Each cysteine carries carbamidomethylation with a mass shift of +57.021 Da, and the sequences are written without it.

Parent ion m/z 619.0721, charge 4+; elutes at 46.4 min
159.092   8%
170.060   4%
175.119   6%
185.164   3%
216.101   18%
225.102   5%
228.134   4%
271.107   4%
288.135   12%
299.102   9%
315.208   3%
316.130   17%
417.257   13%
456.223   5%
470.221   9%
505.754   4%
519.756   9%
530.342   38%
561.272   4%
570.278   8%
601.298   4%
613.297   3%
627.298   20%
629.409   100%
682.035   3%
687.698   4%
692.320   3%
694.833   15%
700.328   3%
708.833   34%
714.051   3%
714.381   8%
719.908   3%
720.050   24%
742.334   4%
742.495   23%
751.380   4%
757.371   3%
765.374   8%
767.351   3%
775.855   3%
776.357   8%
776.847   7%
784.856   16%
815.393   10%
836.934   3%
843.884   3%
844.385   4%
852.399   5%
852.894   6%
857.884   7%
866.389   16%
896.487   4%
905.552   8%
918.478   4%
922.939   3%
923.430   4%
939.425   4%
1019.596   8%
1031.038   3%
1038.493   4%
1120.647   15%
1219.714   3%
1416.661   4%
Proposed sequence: WEPPKYDGGSHVTNYIVLK[GG]R
P(correct): 0.99
Runners-up: -
Mods: a diglycine remnant of ubiquitin on K19 | Mass error: +1.7 ppm | Bond coverage: 13 of 19 | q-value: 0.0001 | Source protein: Titin (Ttn, A2ASS6) | Location: 28380-28399 | Stretches of unproven order: W1-E2, P4-K5, D7-H11
Peak labels:
159.092   8% = Imm-W
170.060   4% = unknown
175.119   6% = y1
185.164   3% = unknown
216.101   18% = unknown
225.102   5% = unknown
228.134   4% = unknown
271.107   4% = unknown
288.135   12% = a2
299.102   9% = unknown
315.208   3% = y4²⁺
316.130   17% = b2
417.257   13% = y2
456.223   5% = unknown
470.221   9% = unknown
505.754   4% = unknown
519.756   9% = unknown
530.342   38% = y3
561.272   4% = unknown
570.278   8% = unknown
601.298   4% = int(PPKYD)
613.297   3% = unknown
627.298   20% = unknown
629.409   100% = y4
682.035   3% = unknown
687.698   4% = y17³⁺
692.320   3% = unknown
694.833   15% = unknown
700.328   3% = unknown
708.833   34% = unknown
714.051   3% = unknown
714.381   8% = unknown
719.908   3% = unknown
720.050   24% = y18³⁺
742.334   4% = unknown
742.495   23% = y5
751.380   4% = unknown
757.371   3% = unknown
765.374   8% = unknown
767.351   3% = unknown
775.855   3% = b14-H2O²⁺
776.357   8% = b14-NH3²⁺
776.847   7% = unknown
784.856   16% = b14²⁺
815.393   10% = unknown
836.934   3% = y14²⁺
843.884   3% = unknown
844.385   4% = unknown
852.399   5% = unknown
852.894   6% = unknown
857.884   7% = b15-NH3²⁺
866.389   16% = b15²⁺
896.487   4% = unknown
905.552   8% = y6
918.478   4% = y15²⁺
922.939   3% = b16²⁺
923.430   4% = unknown
939.425   4% = unknown
1019.596   8% = y7
1031.038   3% = y17²⁺
1038.493   4% = unknown
1120.647   15% = y8
1219.714   3% = y9
1416.661   4% = unknown

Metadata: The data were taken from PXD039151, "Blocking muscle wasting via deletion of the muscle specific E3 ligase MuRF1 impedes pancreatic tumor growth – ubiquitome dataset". The sample was prepared from Mus musculus. Recorded for this sample: material: tibialis anterior muscle (pooled); extract: diGly (K-ε-GG) ubiquitin remnant peptide enrichment. Cleavage enzyme: trypsin. The instrument was Orbitrap Fusion Lumos, and the fragmentation method was HCD.